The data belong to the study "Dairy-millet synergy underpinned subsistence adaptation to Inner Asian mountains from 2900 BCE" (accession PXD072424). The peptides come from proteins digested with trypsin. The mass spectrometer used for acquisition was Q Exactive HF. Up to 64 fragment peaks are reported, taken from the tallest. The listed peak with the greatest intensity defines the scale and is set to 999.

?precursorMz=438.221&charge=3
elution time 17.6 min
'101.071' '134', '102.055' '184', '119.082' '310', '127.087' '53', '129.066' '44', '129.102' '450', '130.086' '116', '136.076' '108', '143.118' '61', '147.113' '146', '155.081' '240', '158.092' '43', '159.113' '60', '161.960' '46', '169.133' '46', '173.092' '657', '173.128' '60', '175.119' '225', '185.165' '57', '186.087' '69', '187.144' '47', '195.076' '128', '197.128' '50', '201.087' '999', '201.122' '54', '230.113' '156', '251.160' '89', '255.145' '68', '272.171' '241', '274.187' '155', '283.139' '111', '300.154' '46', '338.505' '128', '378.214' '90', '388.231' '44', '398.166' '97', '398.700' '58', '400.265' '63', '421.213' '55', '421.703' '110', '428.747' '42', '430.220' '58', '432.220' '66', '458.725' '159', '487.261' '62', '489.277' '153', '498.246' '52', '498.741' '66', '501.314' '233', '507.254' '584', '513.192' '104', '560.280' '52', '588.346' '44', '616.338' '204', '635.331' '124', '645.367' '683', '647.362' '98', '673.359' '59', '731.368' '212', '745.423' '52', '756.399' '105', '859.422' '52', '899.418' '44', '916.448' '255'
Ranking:
1. AEVPGQDN(deam)TKPR (0.99)
Elemental formula: C54H89N17O21; Calculated monoisotopic mass: 1311.6419 Da; Intensity explained: 61%; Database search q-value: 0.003
Fragment assignments:
immonium Q: 101.071
immonium E: 102.055
internal-PG-CO: 127.087
internal-PG: 155.081
y1-NH3: 158.092
internal-VP-CO: 169.133
a2: 173.092
y1: 175.119
internal-GQ: 186.087
internal-VP: 197.128
b2: 201.087
y4++: 251.160
y2-NH3: 255.145
y2: 272.171
internal-PGQ: 283.139
b3: 300.154
y9+++: 338.505
internal-PGQD: 398.166
y3: 400.265
y7-H2O++: 421.213
y7-NH3++: 421.703
y7++: 430.220
precursor-H2O+++: 432.220
y8++: 458.725
y9-H2O++: 498.246
y9-NH3++: 498.741
y4: 501.314
y9++: 507.254
internal-PGQDN(deam): 513.192
y5: 616.338
y6: 731.368
y7: 859.422
y8-NH3: 899.418
y8: 916.448